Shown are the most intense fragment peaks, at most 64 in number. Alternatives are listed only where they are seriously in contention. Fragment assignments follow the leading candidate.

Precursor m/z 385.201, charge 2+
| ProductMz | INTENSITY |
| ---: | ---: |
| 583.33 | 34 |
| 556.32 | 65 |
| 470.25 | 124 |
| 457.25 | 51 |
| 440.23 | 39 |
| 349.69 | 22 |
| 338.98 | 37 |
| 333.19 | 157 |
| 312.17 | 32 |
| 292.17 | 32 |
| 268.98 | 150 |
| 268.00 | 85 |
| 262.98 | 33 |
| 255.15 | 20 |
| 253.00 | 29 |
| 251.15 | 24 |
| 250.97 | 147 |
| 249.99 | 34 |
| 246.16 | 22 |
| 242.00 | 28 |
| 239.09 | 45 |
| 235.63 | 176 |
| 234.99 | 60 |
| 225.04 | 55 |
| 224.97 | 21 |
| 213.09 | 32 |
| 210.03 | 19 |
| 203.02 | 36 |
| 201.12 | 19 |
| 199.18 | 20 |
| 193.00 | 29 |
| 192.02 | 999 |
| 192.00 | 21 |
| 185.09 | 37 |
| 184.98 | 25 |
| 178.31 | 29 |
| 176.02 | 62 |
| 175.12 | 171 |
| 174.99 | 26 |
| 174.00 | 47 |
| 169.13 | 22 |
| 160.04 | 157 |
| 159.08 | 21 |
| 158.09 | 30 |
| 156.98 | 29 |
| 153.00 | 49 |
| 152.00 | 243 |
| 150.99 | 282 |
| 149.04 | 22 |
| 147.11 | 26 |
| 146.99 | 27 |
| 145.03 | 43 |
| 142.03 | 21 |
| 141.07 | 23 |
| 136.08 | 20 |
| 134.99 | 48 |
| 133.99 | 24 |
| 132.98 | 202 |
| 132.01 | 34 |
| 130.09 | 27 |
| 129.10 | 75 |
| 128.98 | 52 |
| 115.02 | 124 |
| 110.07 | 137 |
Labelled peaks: 175.12 (y1 +R), 333.19 (y3 +GT), 470.25 (y4 +H), 235.63 (y4²⁺), 583.33 (y5 +L), 292.17 (y5²⁺), 349.69 (y6²⁺ +D), 158.09 (y1-NH3), 159.08 (a2), 110.07 (immonium H)
Potential peptides:
1) ADLHGTR (95%)
Matched intensity: 19%; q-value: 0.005; Order not fixed by the main ion series: G5-T6

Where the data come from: Protease used: trypsin. Note that the data were acquired on Orbitrap Fusion Lumos with HCD fragmentation.